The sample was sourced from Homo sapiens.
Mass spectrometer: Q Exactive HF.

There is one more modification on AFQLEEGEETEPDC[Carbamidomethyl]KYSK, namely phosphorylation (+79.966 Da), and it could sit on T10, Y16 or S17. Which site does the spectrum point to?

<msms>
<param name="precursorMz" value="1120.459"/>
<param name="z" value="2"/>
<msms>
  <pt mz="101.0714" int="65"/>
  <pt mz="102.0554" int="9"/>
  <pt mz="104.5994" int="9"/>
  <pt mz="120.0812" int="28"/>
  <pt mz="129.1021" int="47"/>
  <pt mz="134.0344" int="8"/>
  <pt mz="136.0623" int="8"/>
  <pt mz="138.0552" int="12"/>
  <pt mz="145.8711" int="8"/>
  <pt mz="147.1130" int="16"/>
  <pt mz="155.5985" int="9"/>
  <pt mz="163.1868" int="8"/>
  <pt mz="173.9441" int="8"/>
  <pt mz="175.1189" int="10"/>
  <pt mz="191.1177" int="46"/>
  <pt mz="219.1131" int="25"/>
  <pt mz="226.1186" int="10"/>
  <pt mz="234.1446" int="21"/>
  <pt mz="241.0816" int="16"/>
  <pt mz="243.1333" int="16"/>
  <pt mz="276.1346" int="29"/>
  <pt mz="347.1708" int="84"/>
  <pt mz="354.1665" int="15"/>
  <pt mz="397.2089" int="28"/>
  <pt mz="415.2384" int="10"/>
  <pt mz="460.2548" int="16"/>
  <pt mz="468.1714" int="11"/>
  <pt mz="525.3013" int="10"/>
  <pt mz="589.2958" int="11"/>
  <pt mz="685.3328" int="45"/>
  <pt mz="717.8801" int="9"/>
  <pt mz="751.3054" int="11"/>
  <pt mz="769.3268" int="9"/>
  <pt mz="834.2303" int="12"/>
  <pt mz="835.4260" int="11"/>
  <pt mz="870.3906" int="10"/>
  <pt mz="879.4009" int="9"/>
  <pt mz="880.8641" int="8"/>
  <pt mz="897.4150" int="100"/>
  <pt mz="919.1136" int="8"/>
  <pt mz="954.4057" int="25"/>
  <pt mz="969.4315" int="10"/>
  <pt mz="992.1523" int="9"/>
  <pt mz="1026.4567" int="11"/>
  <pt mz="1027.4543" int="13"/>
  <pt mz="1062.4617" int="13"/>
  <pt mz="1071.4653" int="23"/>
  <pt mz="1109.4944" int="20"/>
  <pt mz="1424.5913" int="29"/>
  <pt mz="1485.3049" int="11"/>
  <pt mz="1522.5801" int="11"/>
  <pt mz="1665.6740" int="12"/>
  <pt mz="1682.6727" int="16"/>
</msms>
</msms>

The location is T10: AFQLEEGEET[Phospho]EPDC[Carbamidomethyl]KYSK. Compatible with y3 at 397.2089, y5 at 685.3328 and y7 at 897.4150: T10. Not compatible: Y16. y3 at 397.2089, y5 at 685.3328 and y7 at 897.4150 can be matched with the modification on T10, but not with it on S17.

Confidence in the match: 0.99
Fragment matches: 147.1130 (y1) | 234.1446 (y2) | 397.2089 (y3) | 525.3013 (y4) | 685.3328 (y5) | 897.4150 (y7) | 1026.4567 (y8) | 1522.5801 (y12) | 219.1131 (b2) | 347.1708 (b3) | 460.2548 (b4) | 589.2958 (b5) | 129.1021 (y1-H2O) | 879.4009 (y7-H2O) | 1109.4944 (y9-H3PO4) | 1424.5913 (y12-H3PO4) | 1682.6727 (y14-H3PO4) | 191.1177 (a2) | 1071.4653 (p-H3PO4++) | 243.1333 (int. LE) | 276.1346 (int. FQ) | 751.3054 (int. PDC[Carbamidomethyl]KYS) | 101.0714 (Imm-Q) | 102.0554 (Imm-E) | 120.0812 (Imm-F) | 1027.4543 (y8 iso1)